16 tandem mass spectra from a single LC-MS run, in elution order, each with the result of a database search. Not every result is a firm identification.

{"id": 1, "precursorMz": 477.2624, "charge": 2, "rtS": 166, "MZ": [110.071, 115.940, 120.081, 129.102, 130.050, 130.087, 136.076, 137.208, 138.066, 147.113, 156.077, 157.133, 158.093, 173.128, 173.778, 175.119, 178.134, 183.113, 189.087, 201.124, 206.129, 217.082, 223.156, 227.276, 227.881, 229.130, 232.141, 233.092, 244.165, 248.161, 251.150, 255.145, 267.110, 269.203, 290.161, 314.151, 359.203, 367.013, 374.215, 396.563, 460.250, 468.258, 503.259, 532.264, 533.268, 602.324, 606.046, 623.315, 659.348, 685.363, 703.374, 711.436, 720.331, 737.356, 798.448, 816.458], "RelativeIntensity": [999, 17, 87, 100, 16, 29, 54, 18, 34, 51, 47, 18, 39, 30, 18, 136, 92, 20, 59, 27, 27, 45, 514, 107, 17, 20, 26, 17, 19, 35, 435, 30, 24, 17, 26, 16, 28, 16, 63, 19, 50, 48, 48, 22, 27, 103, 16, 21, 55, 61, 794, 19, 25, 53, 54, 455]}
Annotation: -
Candidate peptides: none found
Measured neutral mass: 952.510 Da

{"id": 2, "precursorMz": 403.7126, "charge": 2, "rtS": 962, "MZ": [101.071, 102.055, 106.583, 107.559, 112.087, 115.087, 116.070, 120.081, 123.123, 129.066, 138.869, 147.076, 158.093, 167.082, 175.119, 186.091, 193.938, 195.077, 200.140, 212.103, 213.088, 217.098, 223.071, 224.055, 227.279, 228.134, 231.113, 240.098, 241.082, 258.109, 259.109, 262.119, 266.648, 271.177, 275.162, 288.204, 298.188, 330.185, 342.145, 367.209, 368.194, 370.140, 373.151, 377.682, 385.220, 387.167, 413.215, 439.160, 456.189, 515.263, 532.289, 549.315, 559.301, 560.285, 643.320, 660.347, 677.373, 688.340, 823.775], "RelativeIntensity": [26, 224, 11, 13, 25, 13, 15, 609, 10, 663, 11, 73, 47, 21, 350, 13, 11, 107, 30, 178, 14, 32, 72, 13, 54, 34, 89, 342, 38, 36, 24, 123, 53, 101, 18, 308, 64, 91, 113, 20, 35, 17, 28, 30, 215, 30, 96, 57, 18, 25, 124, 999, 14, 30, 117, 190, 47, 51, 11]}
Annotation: -
Candidate peptides: unknown
Measured neutral mass: 805.411 Da

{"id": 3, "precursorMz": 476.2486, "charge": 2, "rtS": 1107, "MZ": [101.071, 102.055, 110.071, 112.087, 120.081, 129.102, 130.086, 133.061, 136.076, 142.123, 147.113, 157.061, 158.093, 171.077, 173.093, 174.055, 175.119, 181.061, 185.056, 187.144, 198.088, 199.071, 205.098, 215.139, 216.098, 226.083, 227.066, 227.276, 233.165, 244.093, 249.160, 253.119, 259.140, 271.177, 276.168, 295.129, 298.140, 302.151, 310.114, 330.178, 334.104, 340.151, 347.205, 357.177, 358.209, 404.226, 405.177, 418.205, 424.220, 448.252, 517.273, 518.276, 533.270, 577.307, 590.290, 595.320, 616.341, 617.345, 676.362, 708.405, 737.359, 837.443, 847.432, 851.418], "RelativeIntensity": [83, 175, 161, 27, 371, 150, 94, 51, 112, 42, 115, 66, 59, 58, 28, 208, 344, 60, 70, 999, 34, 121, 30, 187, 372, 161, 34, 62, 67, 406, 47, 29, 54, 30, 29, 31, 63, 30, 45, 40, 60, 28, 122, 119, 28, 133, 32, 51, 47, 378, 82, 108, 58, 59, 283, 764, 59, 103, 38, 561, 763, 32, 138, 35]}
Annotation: 175.119 y1 +R, 276.168 y2 +T, 347.205 y3 +A, 448.252 y4 +T, 595.320 y5 +F, 708.405 y6 +L, 837.443 y7 +E, 244.093 b2 +NE, 357.177 b3 +L, 158.093 y1-NH3, 259.140 y2-NH3, 330.178 y3-NH3, 577.307 y5-H2O, 226.083 b2-H2O, 227.066 b2-NH3, 340.151 b3-NH3, 216.098 a2, 173.093 TA internal, 102.055 immonium E, 112.087 immonium R-NH3, 120.081 immonium F
Candidate peptides:
#1 NELFTATR (99%)
Modifications: none
Formula: C41H66N12O14
Monoisotopic mass: 950.4821 Da
Mass error: +0.5 ppm
Measured neutral mass: 950.483 Da
Looks chimeric with: TIFGEAASR, charge 2, m/z 476.25; its peaks: 215.139 b2, 404.226 y4, 533.270 y5, 590.290 y6, 737.359 y7

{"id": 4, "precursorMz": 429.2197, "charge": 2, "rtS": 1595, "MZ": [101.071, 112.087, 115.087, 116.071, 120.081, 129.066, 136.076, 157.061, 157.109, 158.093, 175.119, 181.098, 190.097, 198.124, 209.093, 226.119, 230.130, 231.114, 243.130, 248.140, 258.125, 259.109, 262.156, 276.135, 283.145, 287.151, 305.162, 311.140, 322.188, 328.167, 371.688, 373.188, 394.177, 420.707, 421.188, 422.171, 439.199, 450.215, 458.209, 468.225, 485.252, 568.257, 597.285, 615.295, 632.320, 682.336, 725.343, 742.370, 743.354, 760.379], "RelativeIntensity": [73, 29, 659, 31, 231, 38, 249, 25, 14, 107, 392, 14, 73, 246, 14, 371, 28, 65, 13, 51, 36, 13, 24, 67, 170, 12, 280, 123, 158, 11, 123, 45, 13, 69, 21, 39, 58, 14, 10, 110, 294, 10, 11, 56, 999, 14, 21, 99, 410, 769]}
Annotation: -
Candidate peptides: unassigned
Measured neutral mass: 856.425 Da

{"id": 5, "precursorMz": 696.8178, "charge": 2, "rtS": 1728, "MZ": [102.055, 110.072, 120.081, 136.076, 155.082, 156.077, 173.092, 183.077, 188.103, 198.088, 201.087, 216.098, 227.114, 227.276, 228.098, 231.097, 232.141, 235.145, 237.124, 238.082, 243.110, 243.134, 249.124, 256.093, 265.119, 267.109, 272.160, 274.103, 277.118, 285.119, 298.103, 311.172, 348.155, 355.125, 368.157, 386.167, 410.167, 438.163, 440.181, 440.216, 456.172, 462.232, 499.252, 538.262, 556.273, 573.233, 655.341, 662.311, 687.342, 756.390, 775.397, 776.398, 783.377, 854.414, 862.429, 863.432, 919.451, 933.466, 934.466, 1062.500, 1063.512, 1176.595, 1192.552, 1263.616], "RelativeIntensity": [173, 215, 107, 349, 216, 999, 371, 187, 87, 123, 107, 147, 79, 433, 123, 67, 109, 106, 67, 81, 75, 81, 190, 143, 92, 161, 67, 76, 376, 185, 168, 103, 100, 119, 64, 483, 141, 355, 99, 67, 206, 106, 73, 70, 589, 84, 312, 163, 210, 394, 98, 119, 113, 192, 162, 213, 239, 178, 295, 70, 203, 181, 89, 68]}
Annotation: -
Candidate peptides: none found
Measured neutral mass: 1391.621 Da
Part of the spectrum fits: QSLEASLAETEGR, charge 2, m/z 695.85; its peaks: 216.098 b2, 232.141 y2, 462.232 y4, 662.311 y6, 775.397 y7, 862.429 y8, 933.466 y9, 1062.500 y10

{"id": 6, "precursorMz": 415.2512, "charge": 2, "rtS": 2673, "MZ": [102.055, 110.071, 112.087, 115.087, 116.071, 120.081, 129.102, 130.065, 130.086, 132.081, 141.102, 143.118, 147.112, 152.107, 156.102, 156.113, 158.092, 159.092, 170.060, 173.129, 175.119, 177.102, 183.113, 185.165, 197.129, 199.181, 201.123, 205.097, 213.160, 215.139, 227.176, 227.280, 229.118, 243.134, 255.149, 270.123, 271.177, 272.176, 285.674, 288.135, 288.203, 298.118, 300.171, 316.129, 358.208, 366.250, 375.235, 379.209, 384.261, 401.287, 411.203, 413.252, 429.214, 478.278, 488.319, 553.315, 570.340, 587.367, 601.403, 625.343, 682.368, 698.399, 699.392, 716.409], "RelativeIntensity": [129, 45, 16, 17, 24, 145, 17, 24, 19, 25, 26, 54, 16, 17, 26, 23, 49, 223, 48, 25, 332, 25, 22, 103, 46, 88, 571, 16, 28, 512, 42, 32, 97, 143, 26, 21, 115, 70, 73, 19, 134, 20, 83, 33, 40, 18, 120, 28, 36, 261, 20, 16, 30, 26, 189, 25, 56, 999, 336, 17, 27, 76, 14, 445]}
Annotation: -
Candidate peptides: no confident match
Measured neutral mass: 828.488 Da

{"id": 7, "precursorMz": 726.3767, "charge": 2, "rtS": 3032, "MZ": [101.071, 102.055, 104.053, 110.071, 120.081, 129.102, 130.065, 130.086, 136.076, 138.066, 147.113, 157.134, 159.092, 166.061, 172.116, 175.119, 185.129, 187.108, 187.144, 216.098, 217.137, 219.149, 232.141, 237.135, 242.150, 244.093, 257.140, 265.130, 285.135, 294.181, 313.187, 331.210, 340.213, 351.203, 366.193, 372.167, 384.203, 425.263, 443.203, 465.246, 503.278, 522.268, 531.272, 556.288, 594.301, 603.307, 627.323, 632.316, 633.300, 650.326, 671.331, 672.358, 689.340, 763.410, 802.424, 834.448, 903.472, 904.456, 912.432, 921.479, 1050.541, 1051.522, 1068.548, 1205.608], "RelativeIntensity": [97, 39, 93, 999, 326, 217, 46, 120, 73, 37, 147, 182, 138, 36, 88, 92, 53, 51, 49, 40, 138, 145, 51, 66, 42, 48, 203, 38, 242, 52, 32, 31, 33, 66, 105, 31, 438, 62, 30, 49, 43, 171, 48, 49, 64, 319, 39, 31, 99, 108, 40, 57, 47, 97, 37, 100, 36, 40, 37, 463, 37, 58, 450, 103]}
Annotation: -
Candidate peptides: unidentified
Measured neutral mass: 1450.739 Da

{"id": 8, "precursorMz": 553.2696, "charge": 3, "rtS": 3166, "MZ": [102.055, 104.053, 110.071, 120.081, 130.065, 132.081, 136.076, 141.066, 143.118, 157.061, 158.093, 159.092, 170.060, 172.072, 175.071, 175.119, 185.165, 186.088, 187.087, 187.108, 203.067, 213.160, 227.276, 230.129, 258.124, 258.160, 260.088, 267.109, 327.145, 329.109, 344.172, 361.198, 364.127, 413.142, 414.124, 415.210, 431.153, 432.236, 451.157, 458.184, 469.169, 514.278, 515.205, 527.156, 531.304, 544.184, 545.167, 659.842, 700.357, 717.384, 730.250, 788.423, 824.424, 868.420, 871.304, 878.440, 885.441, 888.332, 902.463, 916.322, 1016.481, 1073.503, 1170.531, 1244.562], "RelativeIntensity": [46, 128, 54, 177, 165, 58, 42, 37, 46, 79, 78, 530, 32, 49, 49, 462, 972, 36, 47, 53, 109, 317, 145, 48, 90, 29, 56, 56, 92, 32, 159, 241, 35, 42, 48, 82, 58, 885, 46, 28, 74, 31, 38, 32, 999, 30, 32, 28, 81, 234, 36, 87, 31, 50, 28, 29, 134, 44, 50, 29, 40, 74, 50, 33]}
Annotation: -
Candidate peptides: unassigned
Measured neutral mass: 1656.787 Da

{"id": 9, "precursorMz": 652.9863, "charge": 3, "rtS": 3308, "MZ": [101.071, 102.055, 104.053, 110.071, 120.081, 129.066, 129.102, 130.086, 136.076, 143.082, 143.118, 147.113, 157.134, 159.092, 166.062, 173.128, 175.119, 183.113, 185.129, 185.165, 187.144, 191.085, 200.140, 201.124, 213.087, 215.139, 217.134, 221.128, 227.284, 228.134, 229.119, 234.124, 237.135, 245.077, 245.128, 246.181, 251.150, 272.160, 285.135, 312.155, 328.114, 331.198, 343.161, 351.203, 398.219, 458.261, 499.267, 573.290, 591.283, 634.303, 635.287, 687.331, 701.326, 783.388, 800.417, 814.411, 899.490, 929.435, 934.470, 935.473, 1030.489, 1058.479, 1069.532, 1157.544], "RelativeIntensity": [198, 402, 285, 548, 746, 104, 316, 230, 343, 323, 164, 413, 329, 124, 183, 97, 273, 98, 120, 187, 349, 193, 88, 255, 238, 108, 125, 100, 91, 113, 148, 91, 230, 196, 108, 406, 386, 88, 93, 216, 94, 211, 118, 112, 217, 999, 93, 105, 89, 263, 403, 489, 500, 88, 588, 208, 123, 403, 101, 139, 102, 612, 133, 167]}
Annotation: -
Candidate peptides: unidentified
Measured neutral mass: 1955.937 Da

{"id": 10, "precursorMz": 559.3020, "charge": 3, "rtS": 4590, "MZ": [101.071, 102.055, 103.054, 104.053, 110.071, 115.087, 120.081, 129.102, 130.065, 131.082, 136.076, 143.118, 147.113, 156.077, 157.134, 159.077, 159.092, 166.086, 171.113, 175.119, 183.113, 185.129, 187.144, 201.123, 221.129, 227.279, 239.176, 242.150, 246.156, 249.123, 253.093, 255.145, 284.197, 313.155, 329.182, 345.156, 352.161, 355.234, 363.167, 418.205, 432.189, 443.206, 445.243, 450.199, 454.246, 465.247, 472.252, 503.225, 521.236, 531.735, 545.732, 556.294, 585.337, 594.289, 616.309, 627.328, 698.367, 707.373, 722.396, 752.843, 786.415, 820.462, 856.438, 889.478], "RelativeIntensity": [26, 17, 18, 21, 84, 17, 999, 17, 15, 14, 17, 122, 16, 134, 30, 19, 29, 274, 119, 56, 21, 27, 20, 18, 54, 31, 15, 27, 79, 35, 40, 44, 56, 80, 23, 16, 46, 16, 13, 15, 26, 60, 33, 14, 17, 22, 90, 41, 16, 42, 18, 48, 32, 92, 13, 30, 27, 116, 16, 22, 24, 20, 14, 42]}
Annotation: -
Candidate peptides: no peptide assigned
Measured neutral mass: 1674.884 Da

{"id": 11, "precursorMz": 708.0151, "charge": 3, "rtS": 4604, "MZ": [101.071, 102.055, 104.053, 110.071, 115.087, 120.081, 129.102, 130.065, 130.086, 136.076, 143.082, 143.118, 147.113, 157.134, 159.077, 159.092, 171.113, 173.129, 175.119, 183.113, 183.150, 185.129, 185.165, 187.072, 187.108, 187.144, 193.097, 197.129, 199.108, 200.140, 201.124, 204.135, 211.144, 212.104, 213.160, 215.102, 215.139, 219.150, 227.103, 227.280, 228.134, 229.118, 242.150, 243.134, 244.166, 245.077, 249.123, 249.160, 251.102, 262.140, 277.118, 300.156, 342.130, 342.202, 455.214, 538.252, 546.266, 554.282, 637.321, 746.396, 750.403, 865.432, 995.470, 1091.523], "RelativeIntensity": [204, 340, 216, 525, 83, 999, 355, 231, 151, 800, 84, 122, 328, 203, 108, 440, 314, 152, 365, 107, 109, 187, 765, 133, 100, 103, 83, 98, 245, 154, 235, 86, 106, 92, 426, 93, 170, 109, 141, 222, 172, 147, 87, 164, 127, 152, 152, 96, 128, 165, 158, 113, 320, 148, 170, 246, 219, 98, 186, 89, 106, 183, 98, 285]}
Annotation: -
Candidate peptides: none found
Measured neutral mass: 2121.023 Da

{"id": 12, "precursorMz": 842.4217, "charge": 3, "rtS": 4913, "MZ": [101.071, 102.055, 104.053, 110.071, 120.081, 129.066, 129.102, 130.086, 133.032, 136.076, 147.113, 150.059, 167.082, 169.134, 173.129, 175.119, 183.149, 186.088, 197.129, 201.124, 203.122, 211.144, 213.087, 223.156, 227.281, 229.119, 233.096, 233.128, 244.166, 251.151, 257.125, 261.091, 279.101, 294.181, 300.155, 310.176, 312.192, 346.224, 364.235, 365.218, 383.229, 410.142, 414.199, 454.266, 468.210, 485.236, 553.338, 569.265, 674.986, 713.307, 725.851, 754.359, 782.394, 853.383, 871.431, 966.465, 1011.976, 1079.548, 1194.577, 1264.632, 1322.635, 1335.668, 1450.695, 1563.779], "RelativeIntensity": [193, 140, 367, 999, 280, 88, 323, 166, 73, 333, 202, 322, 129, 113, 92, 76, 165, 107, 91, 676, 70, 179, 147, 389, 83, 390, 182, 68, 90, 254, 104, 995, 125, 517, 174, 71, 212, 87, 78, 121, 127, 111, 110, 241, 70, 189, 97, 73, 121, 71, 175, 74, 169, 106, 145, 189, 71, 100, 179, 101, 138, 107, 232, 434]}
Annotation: -
Candidate peptides: none found
Measured neutral mass: 2524.243 Da

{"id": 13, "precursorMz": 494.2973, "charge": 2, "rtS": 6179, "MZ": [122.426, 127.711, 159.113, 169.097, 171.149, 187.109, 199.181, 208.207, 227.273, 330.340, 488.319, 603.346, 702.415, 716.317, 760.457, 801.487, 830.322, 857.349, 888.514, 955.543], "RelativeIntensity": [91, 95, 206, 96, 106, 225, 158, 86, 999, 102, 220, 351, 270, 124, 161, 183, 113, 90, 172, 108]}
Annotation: -
Candidate peptides: no peptide assigned
Measured neutral mass: 986.580 Da

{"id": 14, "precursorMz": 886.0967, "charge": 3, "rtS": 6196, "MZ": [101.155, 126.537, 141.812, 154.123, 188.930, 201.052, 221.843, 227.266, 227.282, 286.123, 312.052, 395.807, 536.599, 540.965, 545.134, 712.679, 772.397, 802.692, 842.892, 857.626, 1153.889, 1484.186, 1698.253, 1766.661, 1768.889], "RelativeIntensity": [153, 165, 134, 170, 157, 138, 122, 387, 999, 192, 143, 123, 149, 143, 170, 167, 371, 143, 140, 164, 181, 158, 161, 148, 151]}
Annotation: -
Candidate peptides: no peptide assigned
Measured neutral mass: 2655.268 Da

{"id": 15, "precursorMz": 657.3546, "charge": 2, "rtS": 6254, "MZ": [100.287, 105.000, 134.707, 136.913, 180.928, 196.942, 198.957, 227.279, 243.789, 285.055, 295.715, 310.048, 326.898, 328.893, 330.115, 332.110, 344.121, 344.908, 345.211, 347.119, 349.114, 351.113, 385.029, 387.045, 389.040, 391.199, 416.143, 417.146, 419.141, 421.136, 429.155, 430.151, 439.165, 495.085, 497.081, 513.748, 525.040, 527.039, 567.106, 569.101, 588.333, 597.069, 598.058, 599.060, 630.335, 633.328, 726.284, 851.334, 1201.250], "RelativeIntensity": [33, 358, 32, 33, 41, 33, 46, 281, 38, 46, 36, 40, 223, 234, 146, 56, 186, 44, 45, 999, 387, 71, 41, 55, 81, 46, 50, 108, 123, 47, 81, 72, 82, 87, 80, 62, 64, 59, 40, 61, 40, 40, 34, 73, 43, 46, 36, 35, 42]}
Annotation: -
Candidate peptides: no peptide assigned
Measured neutral mass: 1312.695 Da

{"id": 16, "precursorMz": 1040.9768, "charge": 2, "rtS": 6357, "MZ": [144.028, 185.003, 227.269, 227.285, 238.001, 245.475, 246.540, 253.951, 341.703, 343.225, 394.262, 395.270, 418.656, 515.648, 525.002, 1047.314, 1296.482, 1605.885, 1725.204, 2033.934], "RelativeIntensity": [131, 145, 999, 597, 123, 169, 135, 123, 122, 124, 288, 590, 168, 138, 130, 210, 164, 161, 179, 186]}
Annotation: -
Candidate peptides: no confident match
Measured neutral mass: 2079.939 Da

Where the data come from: Proteins were digested with trypsin. The technique used to fragment the peptides was HCD.